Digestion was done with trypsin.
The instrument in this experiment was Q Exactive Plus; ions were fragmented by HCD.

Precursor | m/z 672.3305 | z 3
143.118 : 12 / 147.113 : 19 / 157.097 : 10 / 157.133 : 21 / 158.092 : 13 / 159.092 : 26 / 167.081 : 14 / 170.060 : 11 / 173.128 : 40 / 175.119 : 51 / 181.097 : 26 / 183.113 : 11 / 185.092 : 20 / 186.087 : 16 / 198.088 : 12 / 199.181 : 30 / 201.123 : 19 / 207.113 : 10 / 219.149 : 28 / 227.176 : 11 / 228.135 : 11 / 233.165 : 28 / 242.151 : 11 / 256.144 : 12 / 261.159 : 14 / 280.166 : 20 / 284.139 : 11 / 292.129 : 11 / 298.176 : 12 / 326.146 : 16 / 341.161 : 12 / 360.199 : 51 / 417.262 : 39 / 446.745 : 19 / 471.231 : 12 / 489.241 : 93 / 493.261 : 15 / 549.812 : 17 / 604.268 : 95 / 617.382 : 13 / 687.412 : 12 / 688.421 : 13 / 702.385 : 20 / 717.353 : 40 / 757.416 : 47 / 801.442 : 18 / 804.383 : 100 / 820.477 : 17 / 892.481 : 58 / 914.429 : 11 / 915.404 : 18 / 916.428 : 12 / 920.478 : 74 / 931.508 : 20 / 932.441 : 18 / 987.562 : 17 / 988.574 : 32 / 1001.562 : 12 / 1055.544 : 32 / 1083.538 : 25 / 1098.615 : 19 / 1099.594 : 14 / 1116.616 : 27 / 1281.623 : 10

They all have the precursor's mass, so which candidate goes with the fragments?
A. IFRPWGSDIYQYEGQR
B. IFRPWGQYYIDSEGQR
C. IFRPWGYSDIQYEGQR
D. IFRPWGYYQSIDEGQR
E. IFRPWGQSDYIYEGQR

IFRPWGYYQSIDEGQR, listed as D. Matched ions (b and y): 6 for A, 7 for B, 7 for C, 12 for D and 6 for E.

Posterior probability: 0.99
Explained peaks: {"175.119": "y1", "360.199": "y3", "489.241": "y4", "604.268": "y5", "717.353": "y6", "804.383": "y7", "932.441": "y8", "261.159": "b2", "417.262": "b3", "757.416": "b6", "920.478": "b7", "1083.538": "b8", "158.092": "y1-NH3", "471.231": "y4-H2O", "914.429": "y8-H2O", "233.165": "a2", "892.481": "a7", "1055.544": "a8", "173.128": "int SI-CO", "183.113": "int SI-H2O", "186.087": "int GQ", "201.123": "int SI", "256.144": "int PW-CO", "284.139": "int PW", "292.129": "int YQ", "341.161": "int PWG", "159.092": "imm. W"}